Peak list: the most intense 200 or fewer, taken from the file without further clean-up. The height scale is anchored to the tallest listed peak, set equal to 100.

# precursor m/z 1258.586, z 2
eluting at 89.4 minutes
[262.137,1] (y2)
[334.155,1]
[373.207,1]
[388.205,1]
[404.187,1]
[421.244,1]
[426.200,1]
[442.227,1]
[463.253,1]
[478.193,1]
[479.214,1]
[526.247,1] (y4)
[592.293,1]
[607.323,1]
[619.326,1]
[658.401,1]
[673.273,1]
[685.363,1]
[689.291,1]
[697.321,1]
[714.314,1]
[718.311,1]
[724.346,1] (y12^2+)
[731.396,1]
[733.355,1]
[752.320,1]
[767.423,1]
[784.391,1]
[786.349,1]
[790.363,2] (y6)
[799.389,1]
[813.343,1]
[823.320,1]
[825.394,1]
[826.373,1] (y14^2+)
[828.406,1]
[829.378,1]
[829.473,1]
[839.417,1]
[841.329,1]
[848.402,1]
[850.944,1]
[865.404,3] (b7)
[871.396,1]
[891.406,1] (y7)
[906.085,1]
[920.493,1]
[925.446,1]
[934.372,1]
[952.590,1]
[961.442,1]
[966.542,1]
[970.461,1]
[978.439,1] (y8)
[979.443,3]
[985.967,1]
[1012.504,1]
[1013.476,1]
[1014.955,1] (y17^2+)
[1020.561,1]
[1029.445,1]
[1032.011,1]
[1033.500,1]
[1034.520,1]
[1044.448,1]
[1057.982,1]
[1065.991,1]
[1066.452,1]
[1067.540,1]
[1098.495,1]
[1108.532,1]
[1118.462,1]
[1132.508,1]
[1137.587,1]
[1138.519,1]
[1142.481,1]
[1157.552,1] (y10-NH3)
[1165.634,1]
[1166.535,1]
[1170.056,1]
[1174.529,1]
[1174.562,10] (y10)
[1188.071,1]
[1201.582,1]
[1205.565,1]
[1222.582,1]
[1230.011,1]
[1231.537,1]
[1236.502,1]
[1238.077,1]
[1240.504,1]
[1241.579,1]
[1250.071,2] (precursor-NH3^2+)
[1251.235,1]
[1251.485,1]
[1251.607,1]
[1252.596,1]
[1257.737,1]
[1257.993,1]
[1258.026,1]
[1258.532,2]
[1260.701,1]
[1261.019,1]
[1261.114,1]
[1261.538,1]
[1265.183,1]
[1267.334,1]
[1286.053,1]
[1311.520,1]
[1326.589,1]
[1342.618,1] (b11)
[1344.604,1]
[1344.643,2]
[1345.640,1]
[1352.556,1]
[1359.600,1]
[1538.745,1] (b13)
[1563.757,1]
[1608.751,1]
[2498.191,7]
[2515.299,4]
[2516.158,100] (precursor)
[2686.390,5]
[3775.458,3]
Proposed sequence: WLSTFTEFGC(+57.02)IPVSTTYYTDK
Assignment confidence: 60%
Precursor neutral mass: 2515.157 Da

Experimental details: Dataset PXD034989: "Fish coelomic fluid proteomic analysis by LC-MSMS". The digesting enzyme was trypsin. Data acquired on timsTOF Pro.